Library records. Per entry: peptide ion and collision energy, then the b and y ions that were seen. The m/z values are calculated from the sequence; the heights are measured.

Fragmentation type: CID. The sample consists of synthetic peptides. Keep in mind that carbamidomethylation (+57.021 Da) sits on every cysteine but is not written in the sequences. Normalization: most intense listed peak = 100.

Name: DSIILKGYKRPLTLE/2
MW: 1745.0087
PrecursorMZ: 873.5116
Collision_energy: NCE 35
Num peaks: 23
316.150 7 b3
429.234 11 b4
542.318 7 b5
572.329 8 y5
602.856 6 y10 2+
659.398 13 y11 2+
692.919 4 b12 2+
715.940 8 y12 2+
727.435 6 b7
728.430 19 y6
743.443 5 b13 2+
772.482 3 y13 2+
799.985 33 b14 2+
815.998 42 y14 2+
856.525 15 y7
890.498 5 b8
1018.593 5 b9
1019.588 16 y8
1076.610 100 y9
1174.694 16 b10
1204.705 33 y10
1317.789 16 y11
1430.873 3 y12

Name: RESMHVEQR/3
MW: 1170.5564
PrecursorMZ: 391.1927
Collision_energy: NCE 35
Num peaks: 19
175.119 6 y1
216.614 2 y3 2+
266.148 6 y4 2+
286.151 7 b2
303.178 41 y2
321.145 100 b5 2+
334.677 24 y5 2+
370.679 19 b6 2+
373.183 18 b3
400.198 2 y6 2+
432.220 62 y3
435.200 31 b7 2+
443.714 6 y7 2+
499.230 11 b8 2+
504.223 61 b4
508.235 6 y8 2+
531.289 81 y4
641.282 29 b5
668.347 5 y5

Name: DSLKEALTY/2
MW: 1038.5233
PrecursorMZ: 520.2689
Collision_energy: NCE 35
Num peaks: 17
182.081 49 y1
203.066 4 b2
283.129 62 y2
316.150 3 b3
396.213 13 y3
419.239 3 y7 2+
429.732 23 b8 2+
444.245 3 b4
462.755 2 y8 2+
467.250 2 y4
573.288 4 b5
596.293 7 y5
644.325 18 b6
724.388 18 y6
757.409 74 b7
837.472 10 y7
858.457 100 b8

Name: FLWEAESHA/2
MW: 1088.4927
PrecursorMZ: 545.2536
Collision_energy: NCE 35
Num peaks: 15
227.114 1 y2
261.160 30 b2
314.146 5 y3
415.177 33 y7 2+
443.188 12 y4
447.239 11 b3
471.719 2 y8 2+
500.730 50 b8 2+
514.226 21 y5
576.282 10 b4
643.268 25 y6
647.319 6 b5
776.361 4 b6
829.348 100 y7
942.432 2 y8

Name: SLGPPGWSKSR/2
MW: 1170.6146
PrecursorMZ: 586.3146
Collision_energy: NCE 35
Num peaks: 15
201.123 2 b2
262.151 2 y2
360.693 1 y6 2+
390.246 2 y3
409.219 6 y7 2+
457.746 57 y8 2+
477.278 11 y4
486.257 100 y9 2+
542.799 6 y10 2+
663.357 3 y5
695.351 2 b7
720.379 5 y6
817.432 20 y7
914.484 6 y8
971.506 12 y9

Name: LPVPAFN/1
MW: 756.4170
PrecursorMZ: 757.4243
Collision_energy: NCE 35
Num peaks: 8
280.129 11 y2
310.213 1 b3
351.166 1 y3
448.219 100 y4
478.302 5 b5
547.287 9 y5
625.371 28 b6
644.340 7 y6